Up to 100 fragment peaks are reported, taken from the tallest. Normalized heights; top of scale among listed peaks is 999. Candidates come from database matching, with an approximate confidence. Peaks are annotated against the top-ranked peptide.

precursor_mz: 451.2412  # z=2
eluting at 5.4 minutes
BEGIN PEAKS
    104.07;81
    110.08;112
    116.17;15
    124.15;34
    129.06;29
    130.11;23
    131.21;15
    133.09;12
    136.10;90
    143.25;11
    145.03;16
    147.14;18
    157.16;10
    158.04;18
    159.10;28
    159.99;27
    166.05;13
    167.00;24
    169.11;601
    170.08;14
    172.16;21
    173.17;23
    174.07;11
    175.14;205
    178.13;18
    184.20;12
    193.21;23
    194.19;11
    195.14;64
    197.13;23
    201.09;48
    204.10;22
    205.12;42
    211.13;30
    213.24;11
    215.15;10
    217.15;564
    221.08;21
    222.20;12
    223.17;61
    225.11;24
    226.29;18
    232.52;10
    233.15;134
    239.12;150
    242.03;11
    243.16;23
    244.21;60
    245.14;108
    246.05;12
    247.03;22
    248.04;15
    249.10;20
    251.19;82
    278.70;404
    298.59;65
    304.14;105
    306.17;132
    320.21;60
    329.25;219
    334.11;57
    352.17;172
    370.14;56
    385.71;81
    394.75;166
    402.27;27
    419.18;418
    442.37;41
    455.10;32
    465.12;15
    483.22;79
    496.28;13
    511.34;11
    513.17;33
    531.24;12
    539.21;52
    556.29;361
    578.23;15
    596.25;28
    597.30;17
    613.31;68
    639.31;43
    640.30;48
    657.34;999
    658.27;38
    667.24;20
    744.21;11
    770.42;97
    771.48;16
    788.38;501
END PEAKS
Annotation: {"y1": 175.14, "y2": 306.17, "y3": 419.18, "y4": 556.29, "y4++": 278.70, "y5": 657.34, "y5++": 329.25, "y6": 788.38, "y6++": 394.75, "b2": 245.14, "b4": 483.22, "b5": 596.25, "y3-NH3": 402.27, "y5-H2O": 639.31, "y5-NH3": 640.30, "y6-H2O": 770.42, "y6-H2O++": 385.71, "a2": 217.15, "imm(M)": 104.07, "imm(H)": 110.08, "y5 M+1": 658.27, "y6-H2O M+1": 771.48}
Interpretation: IMTHLMR [0.99]
PTMs: none
Formula: C38H68N12O9S2
Calculated monoisotopic mass: 900.4674 Da
Precursor error: +0.5 ppm
Matched intensity: 62%
Neutral mass: 900.468 Da

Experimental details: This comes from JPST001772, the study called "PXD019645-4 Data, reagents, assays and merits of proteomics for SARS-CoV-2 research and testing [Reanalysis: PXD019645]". Enzymatic digestion was performed using trypsin. Instrument: Orbitrap Fusion Lumos. Fragment masses are of low resolution, good to about 0.5 m/z.